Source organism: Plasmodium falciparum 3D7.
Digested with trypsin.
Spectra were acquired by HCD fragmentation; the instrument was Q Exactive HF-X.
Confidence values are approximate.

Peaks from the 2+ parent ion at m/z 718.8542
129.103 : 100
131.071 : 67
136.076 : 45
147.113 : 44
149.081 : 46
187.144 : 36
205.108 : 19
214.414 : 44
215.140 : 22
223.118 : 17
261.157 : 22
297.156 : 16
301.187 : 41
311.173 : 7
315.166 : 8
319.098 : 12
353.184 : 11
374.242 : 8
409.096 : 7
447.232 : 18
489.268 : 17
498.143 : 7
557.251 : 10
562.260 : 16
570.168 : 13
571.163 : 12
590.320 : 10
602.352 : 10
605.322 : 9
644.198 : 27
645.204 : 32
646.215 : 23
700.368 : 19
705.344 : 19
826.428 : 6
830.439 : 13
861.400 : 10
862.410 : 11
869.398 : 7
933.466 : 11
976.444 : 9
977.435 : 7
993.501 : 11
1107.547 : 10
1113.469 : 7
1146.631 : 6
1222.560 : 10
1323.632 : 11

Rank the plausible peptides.
ITDNYNNIDINK (99%)

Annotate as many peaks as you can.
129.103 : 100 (y1-H2O)
131.071 : 67 (unassigned)
136.076 : 45 (imm Y)
147.113 : 44 (y1)
149.081 : 46 (unassigned)
187.144 : 36 (a2)
205.108 : 19 (unassigned)
214.414 : 44 (unassigned)
215.140 : 22 (b2)
223.118 : 17 (unassigned)
261.157 : 22 (y2)
297.156 : 16 (unassigned)
301.187 : 41 (unassigned)
311.173 : 7 (unassigned)
315.166 : 8 (unassigned)
319.098 : 12 (unassigned)
353.184 : 11 (unassigned)
374.242 : 8 (y3)
409.096 : 7 (unassigned)
447.232 : 18 (unassigned)
489.268 : 17 (y4)
498.143 : 7 (unassigned)
557.251 : 10 (unassigned)
562.260 : 16 (unassigned)
570.168 : 13 (unassigned)
571.163 : 12 (unassigned)
590.320 : 10 (unassigned)
602.352 : 10 (y5)
605.322 : 9 (unassigned)
644.198 : 27 (unassigned)
645.204 : 32 (unassigned)
646.215 : 23 (unassigned)
700.368 : 19 (unassigned)
705.344 : 19 (unassigned)
826.428 : 6 (unassigned)
830.439 : 13 (y7)
861.400 : 10 (unassigned)
862.410 : 11 (unassigned)
869.398 : 7 (unassigned)
933.466 : 11 (unassigned)
976.444 : 9 (unassigned)
977.435 : 7 (unassigned)
993.501 : 11 (y8)
1107.547 : 10 (y9)
1113.469 : 7 (unassigned)
1146.631 : 6 (unassigned)
1222.560 : 10 (unassigned)
1323.632 : 11 (y11)

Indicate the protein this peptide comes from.
Eukaryotic translation initiation factor subunit eIF2A, putative (PF3D7_1019000, Q8IJL2), residues 1728 to 1739.